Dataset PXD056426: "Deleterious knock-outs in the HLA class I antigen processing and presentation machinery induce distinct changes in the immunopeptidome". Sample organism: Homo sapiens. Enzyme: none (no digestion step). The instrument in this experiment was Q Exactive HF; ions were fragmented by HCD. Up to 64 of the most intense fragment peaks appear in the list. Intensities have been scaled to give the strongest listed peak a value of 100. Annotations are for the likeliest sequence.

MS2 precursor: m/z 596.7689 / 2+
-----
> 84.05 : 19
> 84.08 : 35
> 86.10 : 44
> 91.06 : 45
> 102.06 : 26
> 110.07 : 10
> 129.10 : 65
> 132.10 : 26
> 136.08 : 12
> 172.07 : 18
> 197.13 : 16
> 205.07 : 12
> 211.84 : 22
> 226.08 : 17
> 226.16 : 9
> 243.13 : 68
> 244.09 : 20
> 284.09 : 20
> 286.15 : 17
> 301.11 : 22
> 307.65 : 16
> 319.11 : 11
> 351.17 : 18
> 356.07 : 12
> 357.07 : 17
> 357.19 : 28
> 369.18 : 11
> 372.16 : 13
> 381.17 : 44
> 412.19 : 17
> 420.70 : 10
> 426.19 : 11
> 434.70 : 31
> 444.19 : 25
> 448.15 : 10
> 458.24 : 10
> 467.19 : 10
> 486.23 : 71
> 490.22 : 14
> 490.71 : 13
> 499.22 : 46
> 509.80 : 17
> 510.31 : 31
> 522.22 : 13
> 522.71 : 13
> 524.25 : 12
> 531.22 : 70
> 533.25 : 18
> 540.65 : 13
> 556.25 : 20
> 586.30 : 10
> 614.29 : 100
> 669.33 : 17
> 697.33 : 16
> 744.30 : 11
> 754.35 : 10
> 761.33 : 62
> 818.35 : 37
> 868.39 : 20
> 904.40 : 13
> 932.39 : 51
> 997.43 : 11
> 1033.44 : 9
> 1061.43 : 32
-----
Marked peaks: 132.10: y1, 286.15: b2, 357.19: b3, 486.23: b4, 614.29: b5, 307.65: b5++, 761.33: b6, 381.17: b6++, 818.35: b7, 932.39: b8, 1061.43: b9, 531.22: b9++, 243.13: y2-H2O, 697.33: b6-CH4SO, 744.30: b6-NH3, 372.16: b6-H2O++, 754.35: b7-CH4SO, 868.39: b8-CH4SO, 997.43: b9-CH4SO, 522.22: b9-H2O++, 522.71: b9-NH3++, 458.24: a4, 586.30: a5, 904.40: a8, 1033.44: a9, 172.07: int(GN), 205.07: int(M(+15.99)G), 226.08: int(NE-H2O), 244.09: int(NE), 301.11: int(GNE), 319.11: int(M(+15.99)GN), 448.15: int(M(+15.99)GNE), 84.05: imm. E-H2O, 86.10: imm. L/I, 102.06: imm. E
Putative peptide: REAEQM(+15.99)GNEL (0.99)
Mods: oxidation on M6 | Calculated mass: 1191.5190 Da | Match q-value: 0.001 | Species: Homo sapiens | Order not shown by the fragments: R1-E2